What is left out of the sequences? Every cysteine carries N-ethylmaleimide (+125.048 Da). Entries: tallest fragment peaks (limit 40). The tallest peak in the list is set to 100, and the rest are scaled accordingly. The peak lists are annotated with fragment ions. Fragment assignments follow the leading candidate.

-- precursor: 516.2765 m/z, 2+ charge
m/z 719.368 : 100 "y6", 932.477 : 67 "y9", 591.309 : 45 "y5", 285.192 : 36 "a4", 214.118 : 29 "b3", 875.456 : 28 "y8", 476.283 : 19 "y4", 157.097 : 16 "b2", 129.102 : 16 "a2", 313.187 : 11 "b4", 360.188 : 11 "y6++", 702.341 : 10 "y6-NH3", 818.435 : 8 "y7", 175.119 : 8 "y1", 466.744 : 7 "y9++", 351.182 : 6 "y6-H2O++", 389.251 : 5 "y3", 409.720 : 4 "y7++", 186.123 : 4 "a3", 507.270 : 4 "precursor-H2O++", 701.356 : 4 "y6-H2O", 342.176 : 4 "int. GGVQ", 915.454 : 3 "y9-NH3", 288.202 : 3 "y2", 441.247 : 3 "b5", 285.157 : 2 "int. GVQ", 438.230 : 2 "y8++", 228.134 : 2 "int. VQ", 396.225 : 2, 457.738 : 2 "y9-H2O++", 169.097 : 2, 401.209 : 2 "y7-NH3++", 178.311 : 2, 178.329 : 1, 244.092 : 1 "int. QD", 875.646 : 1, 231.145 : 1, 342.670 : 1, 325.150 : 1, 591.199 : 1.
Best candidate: VGGVQDSTIR (very high, 99%)
Mods: none
Formula: C42H74N14O16
Calculated monoisotopic mass: 1030.5407 Da
Precursor error: -2.2 ppm
Backbone bonds with an ion: 9 of 9
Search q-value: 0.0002

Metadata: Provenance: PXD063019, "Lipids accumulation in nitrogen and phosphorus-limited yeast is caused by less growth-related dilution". Species listed for the study: Yarrowia lipolytica and Rhodotorula toruloides. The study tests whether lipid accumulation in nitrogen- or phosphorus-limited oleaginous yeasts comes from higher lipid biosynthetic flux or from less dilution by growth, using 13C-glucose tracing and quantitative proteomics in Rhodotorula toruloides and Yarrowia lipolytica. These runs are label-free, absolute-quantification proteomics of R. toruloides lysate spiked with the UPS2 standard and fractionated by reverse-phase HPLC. Sample conditions: strain: IFO0880; material: cells; method: label-free data-dependent acquisition, Orbitrap Fusion Lumos. Digestion enzyme: trypsin. MS/MS fragmentation: HCD.